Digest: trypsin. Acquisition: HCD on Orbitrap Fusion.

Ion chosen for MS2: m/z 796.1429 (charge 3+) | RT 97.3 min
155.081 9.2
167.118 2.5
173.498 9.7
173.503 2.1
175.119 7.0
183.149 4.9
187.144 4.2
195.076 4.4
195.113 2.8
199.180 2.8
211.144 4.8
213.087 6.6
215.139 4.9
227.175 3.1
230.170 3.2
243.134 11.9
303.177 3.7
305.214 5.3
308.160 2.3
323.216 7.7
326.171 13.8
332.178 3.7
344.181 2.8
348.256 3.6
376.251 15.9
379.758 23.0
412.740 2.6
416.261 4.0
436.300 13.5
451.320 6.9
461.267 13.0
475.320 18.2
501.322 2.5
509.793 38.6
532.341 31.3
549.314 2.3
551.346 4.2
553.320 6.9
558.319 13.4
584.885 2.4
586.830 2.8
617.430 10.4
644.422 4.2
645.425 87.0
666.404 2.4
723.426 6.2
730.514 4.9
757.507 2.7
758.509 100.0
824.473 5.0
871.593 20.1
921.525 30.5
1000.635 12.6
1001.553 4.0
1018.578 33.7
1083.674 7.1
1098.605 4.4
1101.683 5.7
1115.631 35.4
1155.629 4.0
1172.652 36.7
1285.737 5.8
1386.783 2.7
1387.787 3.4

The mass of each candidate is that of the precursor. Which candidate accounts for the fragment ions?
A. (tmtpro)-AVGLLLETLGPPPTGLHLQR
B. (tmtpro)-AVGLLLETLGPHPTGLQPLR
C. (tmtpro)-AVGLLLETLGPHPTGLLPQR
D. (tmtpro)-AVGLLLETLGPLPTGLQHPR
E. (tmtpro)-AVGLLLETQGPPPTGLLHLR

The answer is A. The b and y ion matches total 26 for A, 17 for B, 18 for C, 17 for D and 11 for E.

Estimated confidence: 99%
Interpreted peaks: int. GP 155.081; int. PP-CO 167.118; y1 175.119; int. TL-CO 187.144; int. PP 195.113; int. LL-CO 199.180; int. TL 215.139; int. LL 227.175; int. LE 243.134; y2 303.177; whole tag 305.214; int. LET-H2O 326.171; int. LET 344.181; a1 348.256; b1 376.251; y7(2+) 412.740; y3 416.261; y8(2+) 461.267; b2 475.320; y9(2+) 509.793; b3 532.341; y10-H2O(2+) 549.314; y4 553.320; y10(2+) 558.319; y11(2+) 586.830; a4 617.430; b4 645.425; y5 666.404; y6 723.426; a5 730.514; b5 758.509; y7 824.473; b6 871.593; y8 921.525; b7 1000.635; y9-NH3 1001.553; y9 1018.578; b8-H2O 1083.674; y10-NH3 1098.605; b8 1101.683; y10 1115.631; y11-NH3 1155.629; y11 1172.652; y12 1285.737; y13 1386.783; y13 M+1 1387.787